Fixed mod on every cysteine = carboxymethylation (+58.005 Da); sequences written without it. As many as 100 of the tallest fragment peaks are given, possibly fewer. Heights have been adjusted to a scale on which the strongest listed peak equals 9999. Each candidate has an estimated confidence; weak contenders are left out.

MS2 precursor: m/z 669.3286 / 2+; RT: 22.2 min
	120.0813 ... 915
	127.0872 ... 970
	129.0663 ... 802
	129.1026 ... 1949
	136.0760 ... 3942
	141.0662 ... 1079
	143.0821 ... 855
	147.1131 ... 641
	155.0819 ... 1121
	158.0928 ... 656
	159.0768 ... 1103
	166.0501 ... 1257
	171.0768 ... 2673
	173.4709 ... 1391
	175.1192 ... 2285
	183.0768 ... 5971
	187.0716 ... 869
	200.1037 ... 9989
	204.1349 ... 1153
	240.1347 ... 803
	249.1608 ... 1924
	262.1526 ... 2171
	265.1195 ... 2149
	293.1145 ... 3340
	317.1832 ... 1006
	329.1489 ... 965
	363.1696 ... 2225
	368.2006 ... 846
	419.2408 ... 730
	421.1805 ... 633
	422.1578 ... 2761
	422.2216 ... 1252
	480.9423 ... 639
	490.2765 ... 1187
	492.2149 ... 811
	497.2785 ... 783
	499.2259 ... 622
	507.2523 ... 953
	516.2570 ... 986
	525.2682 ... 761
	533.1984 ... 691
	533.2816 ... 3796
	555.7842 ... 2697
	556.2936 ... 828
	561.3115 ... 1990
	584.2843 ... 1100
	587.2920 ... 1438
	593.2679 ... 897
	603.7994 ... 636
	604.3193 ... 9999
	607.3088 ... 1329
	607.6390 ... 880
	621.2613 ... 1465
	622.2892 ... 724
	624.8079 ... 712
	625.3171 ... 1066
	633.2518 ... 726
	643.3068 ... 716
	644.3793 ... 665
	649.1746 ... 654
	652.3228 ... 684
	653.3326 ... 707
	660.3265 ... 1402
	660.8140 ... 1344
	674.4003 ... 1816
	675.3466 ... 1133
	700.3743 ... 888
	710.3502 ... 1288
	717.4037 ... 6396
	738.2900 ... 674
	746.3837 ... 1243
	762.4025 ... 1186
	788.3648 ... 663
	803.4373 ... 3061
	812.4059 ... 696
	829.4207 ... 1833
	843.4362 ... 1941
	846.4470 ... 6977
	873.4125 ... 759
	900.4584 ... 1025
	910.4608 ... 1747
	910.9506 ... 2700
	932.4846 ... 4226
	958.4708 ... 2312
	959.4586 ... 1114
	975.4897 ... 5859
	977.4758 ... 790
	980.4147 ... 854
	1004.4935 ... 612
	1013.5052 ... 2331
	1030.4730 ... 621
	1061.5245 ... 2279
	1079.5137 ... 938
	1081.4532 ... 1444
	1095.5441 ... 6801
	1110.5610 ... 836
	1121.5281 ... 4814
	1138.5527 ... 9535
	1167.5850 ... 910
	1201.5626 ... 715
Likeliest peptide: AQYEEIANR(cit)SR, probability 0.98
Mods: citrullination on R9 | Formula: C55H88N18O21 | Theoretical neutral mass: 1336.6371 Da | Precursor mass error: +4.1 ppm | Measured neutral mass: 1336.643 Da
Fragment matches: y5 (604.3193); b2 (200.1037); y9 (1138.5527); y7 (846.4470); y6 (717.4037); b2-NH3 (183.0768); y8 (975.4897); y9-NH3 (1121.5281); immonium Y (136.0760); y4 (533.2816); YE internal (293.1145); YEE internal (422.1578); y8-NH3 (958.4708); y1 (175.1192); b3 (363.1696); y2 (262.1526); YE-CO internal (265.1195); y7-NH3 (829.4207); y5-NH3 (587.2920); precursor-H2O^2+ (660.3265); precursor-NH3^2+ (660.8140); y4-NH3 (516.2570); y6-NH3 (700.3743); b4 (492.2149); y3 (419.2408); y10-H2O^2+ (624.8079); y1-NH3 (158.0928)

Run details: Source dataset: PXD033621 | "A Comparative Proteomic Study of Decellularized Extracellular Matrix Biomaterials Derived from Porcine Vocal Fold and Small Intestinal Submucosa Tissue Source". The sample was prepared from Sus scrofa. Conditions of this sample: material: vocal fold; treatment: decellularized. The digest was prepared with trypsin. Run on Orbitrap Fusion.